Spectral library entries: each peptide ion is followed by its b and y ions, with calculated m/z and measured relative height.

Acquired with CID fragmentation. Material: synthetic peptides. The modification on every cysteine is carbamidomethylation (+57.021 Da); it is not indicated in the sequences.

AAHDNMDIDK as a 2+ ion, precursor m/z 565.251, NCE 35
262.140 70 y2
280.140 40 b3
375.224 100 y3
395.167 40 b4
490.251 20 y4
492.198 10 b9^2
494.214 999 y8^2
509.210 20 b5
529.732 100 y9^2
621.291 20 y5
640.251 20 b6
735.334 80 y6
755.278 150 b7
850.361 170 y7
868.362 50 b8
983.389 90 b9
987.420 30 y8

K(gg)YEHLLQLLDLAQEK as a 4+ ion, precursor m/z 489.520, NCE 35
238.129 20 y4^2
276.155 10 y2
294.671 80 y5^2
342.850 30 b7^3
352.185 130 y6^2
380.545 30 b8^3
404.214 160 y3
406.208 10 b2
408.727 110 y7^2
418.240 170 b9^3
449.743 10 b6^2
456.582 130 b10^3
465.269 10 y8^2
474.277 10 y12^3
475.251 310 y4
494.277 20 b11^3
513.772 200 b7^2
517.956 80 b12^3
560.642 10 b13^3
570.314 999 b8^2
585.840 90 y10^2
588.335 110 y5
603.656 30 b14^3
626.856 280 b9^2
642.382 10 y11^2
684.370 400 b10^2
703.362 519 y6
740.912 90 b11^2
776.430 10 b12^2
816.446 10 y7

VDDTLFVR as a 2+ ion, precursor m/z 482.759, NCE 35
175.119 130 y1
215.103 390 b2
274.187 190 y2
318.197 20 y5^2
330.130 200 b3
375.711 20 y6^2
421.256 979 y3
431.177 280 b4
433.224 30 y7^2
534.340 490 y4
544.261 410 b5
635.388 230 y5
691.330 100 b6
750.414 999 y6
790.398 120 b7
865.441 250 y7

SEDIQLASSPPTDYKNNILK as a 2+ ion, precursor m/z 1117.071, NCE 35
332.109 30 b3
445.193 30 b4
487.324 10 y4
573.251 40 b5
601.367 50 y5
603.330 20 y10^2
651.856 10 y11^2
686.336 70 b6
695.372 10 y12^2
729.462 80 y6
757.373 90 b7
774.407 20 y14^2
816.891 10 b15^2
830.949 40 y15^2
844.405 60 b8
892.525 270 y7
894.978 30 y16^2
930.934 20 b17^2
931.437 100 b9
951.520 180 y17^2
1007.552 20 y8
1009.034 50 y18^2
1028.490 20 b10
1044.018 50 b19^2
1073.555 10 y19^2
1108.600 60 y9
1205.652 50 y10
1302.705 999 y11
1341.617 30 b13
1389.737 220 y12
1476.769 250 y13
1504.680 10 b14
1547.806 190 y14
1660.891 50 y15
1973.945 10 b18

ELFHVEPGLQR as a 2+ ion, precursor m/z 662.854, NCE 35
243.134 22 b2
285.672 22 y5^2
303.178 43 y2
350.193 11 y6^2
390.202 22 b3
416.262 43 y3
426.716 22 b7^2
455.227 11 b8^2
468.257 673 y8^2
473.283 43 y4
511.769 22 b9^2
527.261 195 b4
541.791 434 y9^2
570.336 999 y5
575.798 22 b10^2
598.333 250 y10^2
626.330 478 b5
699.378 815 y6
755.372 282 b6
798.447 630 y7
852.425 11 b7
909.446 22 b8
935.506 141 y8
1022.531 22 b9
1082.574 22 y9
1150.589 43 b10

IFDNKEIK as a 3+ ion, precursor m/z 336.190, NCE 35
147.113 10 y1
260.197 130 y2
261.160 100 b2
316.192 879 y5^2
373.706 280 y6^2
374.187 140 b6^2
376.187 280 b3
389.239 20 y3
430.729 10 b7^2
447.240 999 y7^2

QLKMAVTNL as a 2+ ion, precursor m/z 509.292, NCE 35
246.145 176 y2
347.193 646 y3
386.723 118 b7^2
443.744 999 b8^2
446.261 118 y4
501.285 235 b4
671.391 353 b6
772.439 294 b7
776.433 118 y7
886.482 118 b8

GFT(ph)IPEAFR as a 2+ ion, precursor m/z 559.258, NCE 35
175.119 30 y1
205.097 20 b2
310.164 40 y5^2
322.187 30 y2
366.706 10 y6^2
386.111 110 b3
393.224 20 y3
457.213 30 y7^2
499.195 170 b4
522.267 40 y4
530.747 360 y8^2
619.320 999 y5
732.404 40 y6
796.328 20 b7
913.418 30 y7
943.396 20 b8

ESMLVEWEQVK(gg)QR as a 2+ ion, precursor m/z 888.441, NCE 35
303.178 140 y2
348.122 60 b3
461.206 90 b4
544.286 60 y7^2
545.315 849 y3
560.275 120 b5
608.807 40 y8^2
644.384 410 y4
658.341 100 y9^2
689.317 90 b6
714.883 130 y10^2
772.442 539 y5
780.404 130 y11^2
823.920 20 y12^2
875.397 70 b7
901.485 549 y6
1004.439 100 b8
1087.564 739 y7
1132.498 100 b9
1216.607 999 y8
1231.566 200 b10
1315.675 260 y9
1428.759 20 y10
1473.704 70 b11
1601.763 60 b12